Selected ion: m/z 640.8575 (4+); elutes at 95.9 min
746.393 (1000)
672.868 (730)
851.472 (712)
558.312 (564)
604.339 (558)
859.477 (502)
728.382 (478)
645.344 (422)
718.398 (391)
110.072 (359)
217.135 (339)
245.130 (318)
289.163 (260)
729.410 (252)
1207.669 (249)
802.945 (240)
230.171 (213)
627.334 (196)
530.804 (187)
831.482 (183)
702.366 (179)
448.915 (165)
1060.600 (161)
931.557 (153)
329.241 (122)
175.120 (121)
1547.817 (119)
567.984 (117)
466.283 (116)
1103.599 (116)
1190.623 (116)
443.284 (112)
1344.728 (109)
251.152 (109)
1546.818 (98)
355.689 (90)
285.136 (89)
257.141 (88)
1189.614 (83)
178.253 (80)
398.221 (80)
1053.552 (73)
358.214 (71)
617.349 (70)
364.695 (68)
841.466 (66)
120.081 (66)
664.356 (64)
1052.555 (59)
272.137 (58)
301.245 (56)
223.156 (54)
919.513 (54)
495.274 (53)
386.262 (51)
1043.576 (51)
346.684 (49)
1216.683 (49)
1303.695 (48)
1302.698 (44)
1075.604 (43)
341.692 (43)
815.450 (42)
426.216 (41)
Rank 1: [TMT6plex]-VGGDSTLPFLHFEGK[TMT6plex]VENR - 99%
Modified residues: a TMT 6/10/11-plex tag on the N-terminus and a TMT 6/10/11-plex tag on K15; Monoisotopic mass: 2559.3851 Da; Precursor error: +6.2 ppm; Share of listed intensity explained: 89%; Bonds covered: 15 of 18; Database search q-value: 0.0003; From protein: CO dehydrogenase/acetyl-CoA synthase delta subunit, TIM barrel (Dhaf_2793, B8FX98); Neutral mass: 2559.401 Da; Order not fixed by the main ion series: G14-E17
Assigned peaks:
110.072 → imm H
120.081 → imm F
175.120 → y1
217.135 → internal PF-CO
223.156 → internal LH-CO
230.171 → cleaved tag
245.130 → internal PF
251.152 → internal LH
257.141 → internal HF-CO
272.137 → y2-NH3
285.136 → internal HF
289.163 → y2
301.245 → a1
329.241 → b1
358.214 → internal LPF
386.262 → b2
398.221 → internal FLH
443.284 → b3
448.915 → y9(3+)
466.283 → y6(2+)
495.274 → internal PFLH
530.804 → y7(2+)
558.312 → b4
567.984 → y12(3+)
604.339 → y8(2+)
617.349 → a5
627.334 → b5-H2O
645.344 → b5
664.356 → y9-NH3(2+)
672.868 → y9(2+)
718.398 → a6
728.382 → b6-H2O
729.410 → y10(2+)
746.393 → b6
802.945 → y11(2+)
831.482 → a7
841.466 → b7-H2O
851.472 → y12(2+)
859.477 → b7
931.557 → y6
1043.576 → y7-NH3
1060.600 → y7
1075.604 → a9
1103.599 → b9
1207.669 → y8
1216.683 → b10
1344.728 → y9

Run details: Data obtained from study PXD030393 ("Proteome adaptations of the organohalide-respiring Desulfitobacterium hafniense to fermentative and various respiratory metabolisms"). Sample: Desulfitobacterium hafniense DCB-2. Experimental condition: strain: DCB-2; material: cells; extract: OFF-Gel peptide fraction; fraction: 05. The protease used was trypsin. Instrument: Orbitrap Fusion Lumos, HCD.